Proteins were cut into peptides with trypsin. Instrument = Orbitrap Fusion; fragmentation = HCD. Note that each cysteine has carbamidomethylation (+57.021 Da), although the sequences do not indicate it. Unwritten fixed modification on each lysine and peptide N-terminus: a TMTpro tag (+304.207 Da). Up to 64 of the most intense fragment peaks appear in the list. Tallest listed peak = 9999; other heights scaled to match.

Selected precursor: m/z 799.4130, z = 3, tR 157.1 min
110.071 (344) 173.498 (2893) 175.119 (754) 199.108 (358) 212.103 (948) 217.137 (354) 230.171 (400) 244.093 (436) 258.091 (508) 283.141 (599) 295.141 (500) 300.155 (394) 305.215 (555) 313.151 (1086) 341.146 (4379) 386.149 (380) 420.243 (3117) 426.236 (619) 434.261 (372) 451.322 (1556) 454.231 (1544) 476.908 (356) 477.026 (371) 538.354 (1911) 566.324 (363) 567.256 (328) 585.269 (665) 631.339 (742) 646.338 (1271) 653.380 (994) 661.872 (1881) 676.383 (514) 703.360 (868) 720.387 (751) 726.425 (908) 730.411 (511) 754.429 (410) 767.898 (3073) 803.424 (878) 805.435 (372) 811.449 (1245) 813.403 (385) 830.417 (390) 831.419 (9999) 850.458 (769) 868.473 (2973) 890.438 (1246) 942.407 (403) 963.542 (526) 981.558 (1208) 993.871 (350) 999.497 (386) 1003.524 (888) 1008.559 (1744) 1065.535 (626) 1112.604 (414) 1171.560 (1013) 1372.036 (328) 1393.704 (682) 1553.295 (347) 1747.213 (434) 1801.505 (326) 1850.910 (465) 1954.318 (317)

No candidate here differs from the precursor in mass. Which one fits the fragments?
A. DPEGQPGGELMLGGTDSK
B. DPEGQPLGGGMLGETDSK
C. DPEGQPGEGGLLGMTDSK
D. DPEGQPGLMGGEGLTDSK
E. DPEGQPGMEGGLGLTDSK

A, i.e. DPEGQPGGELMLGGTDSK. A count of matched b and y ions gives 13 for A, 8 for B, 9 for C, 9 for D and 9 for E.

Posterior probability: 99%
Annotation: 831.419 is b5+, 341.146 is PGGE internal, 420.243 is b1+, 868.473 is y6+, 538.354 is y2+, 451.322 is y1+, 454.231 is PGGEL internal, 646.338 is b3+, 811.449 is y5+, 981.558 is y7+, 1171.560 is b9+, 653.380 is y3+, 212.103 is PGG internal, 803.424 is a5+, 703.360 is b4+, 850.458 is y6-H2O+, 585.269 is PGGELM internal, 283.141 is GQP internal, 305.215 is cleaved tag, 963.542 is y7-H2O+, 244.093 is GGE internal, 1112.604 is y8+, 754.429 is y4+, 300.155 is GEL internal, 813.403 is b5-H2O+